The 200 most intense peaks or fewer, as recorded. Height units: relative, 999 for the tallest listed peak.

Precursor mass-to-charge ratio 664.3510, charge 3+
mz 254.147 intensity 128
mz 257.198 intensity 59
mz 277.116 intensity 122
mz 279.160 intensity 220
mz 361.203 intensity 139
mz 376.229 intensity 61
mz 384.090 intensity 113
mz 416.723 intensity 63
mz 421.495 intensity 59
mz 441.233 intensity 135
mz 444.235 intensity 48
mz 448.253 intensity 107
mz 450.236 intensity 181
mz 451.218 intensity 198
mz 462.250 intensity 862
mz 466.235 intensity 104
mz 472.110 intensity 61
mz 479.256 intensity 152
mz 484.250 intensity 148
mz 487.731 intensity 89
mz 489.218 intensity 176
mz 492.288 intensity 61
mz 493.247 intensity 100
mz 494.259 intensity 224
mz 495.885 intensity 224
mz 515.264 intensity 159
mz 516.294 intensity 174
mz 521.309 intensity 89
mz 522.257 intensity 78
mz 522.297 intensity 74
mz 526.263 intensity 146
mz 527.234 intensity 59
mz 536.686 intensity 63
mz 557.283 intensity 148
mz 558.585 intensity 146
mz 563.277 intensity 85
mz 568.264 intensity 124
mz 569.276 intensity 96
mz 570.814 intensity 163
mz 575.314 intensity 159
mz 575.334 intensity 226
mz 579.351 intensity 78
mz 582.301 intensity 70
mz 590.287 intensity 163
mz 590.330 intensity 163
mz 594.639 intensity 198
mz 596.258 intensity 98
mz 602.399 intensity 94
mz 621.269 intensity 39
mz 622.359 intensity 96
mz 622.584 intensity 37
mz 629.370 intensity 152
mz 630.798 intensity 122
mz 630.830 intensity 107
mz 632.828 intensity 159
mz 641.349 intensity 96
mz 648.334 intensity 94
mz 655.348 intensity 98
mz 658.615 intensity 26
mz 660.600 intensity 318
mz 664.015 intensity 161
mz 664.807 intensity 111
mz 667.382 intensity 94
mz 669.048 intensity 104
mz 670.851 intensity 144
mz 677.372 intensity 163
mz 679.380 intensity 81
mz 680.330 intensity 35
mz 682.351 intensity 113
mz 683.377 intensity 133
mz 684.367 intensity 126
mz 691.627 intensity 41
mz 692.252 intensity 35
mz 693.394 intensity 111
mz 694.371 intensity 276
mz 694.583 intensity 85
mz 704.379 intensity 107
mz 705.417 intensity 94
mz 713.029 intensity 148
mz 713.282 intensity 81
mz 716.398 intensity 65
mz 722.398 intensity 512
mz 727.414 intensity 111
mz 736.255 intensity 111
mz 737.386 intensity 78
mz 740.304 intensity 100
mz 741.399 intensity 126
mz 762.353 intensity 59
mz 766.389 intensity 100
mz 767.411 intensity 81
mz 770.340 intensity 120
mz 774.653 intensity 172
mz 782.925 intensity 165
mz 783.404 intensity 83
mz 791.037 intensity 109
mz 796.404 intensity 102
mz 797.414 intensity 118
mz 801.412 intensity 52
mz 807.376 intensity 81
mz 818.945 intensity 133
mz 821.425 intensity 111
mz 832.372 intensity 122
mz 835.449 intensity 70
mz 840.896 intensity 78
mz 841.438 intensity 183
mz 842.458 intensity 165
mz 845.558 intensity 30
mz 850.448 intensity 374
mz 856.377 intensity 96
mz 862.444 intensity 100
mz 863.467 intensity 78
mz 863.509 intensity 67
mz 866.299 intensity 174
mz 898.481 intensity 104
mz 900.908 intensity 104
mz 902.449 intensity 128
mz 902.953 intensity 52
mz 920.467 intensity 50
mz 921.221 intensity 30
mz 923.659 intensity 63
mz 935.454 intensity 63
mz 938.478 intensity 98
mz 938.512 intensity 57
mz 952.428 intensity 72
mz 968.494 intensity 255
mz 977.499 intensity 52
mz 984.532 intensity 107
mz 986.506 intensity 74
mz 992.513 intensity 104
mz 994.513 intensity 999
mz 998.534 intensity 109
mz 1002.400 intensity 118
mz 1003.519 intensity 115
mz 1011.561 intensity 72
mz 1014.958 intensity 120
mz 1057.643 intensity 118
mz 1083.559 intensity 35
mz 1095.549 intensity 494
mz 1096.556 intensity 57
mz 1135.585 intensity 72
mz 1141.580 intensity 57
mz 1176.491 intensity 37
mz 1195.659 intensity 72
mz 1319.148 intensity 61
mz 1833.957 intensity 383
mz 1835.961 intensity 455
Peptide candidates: {"GVPPPTTSLFGSQFLTWR": 0.90}
Modified residues: none | Molecular formula: C94H139N23O25 | Bond coverage: 9 of 17 | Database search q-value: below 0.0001 | Neutral mass: 1990.031 Da
Peak identities:
- y2, 361.20
- y3, 462.25
- y4, 575.33
- y5, 722.40
- y6, 850.45
- y8, 994.51
- b3, 254.15
- b5, 448.25
- b8, 737.39
- b12, 1141.58
- y3-H2O, 444.24
- y4-H2O++, 279.16
- y5-H2O, 704.38
- y6-H2O++, 416.72
- y7-NH3, 920.47
- y8-NH3, 977.50
- int. PPPTT, 494.26

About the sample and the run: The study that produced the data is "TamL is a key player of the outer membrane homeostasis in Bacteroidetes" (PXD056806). The biological source of the sample is Flavobacterium johnsoniae. Experimental condition: medium: CYE medium. The digesting enzyme was trypsin. Spectra were acquired on timsTOF Pro.